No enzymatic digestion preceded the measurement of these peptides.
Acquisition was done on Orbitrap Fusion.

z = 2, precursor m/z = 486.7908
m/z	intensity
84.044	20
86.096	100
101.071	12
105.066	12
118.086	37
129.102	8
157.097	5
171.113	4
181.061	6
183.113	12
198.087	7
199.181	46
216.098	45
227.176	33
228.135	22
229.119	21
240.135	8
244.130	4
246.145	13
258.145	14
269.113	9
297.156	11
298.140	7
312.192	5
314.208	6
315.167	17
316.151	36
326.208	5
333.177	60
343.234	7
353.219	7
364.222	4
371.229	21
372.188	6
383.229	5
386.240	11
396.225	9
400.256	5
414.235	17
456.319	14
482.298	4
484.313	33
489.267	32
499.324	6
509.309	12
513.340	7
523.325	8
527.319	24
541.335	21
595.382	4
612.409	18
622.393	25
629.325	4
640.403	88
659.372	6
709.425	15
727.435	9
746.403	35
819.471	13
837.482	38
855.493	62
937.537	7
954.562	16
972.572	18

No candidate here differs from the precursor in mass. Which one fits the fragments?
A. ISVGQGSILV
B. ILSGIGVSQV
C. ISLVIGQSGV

Answer: B (ILSGIGVSQV).

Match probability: 99%
Assignments:
- 84.044: Q-NH3 immonium
- 86.096: L/I immonium
- 101.071: Q immonium
- 118.086: y1
- 129.102: int(GV-CO)
- 157.097: int(GV)
- 171.113: int(GI)
- 198.087: int(SQ-H2O)
- 199.181: a2
- 216.098: int(SQ)
- 227.176: b2
- 228.135: y2-H2O
- 229.119: y2-NH3
- 240.135: int(LSG-H2O)
- 244.130: int(GVS)
- 246.145: y2
- 258.145: int(LSG)
- 314.208: b3
- 315.167: y3-H2O
- 316.151: y3-NH3
- 333.177: y3
- 343.234: a4
- 353.219: b4-H2O
- 371.229: b4
- 372.188: int(GVSQ)
- 414.235: y4-H2O
- 456.319: a5
- 484.313: b5
- 489.267: y5
- 513.340: a6
- 523.325: b6-H2O
- 541.335: b6
- 612.409: a7
- 622.393: b7-H2O
- 640.403: b7
- 659.372: y7
- 709.425: b8-H2O
- 727.435: b8
- 746.403: y8
- 837.482: b9-H2O
- 855.493: b9
- 972.572: parent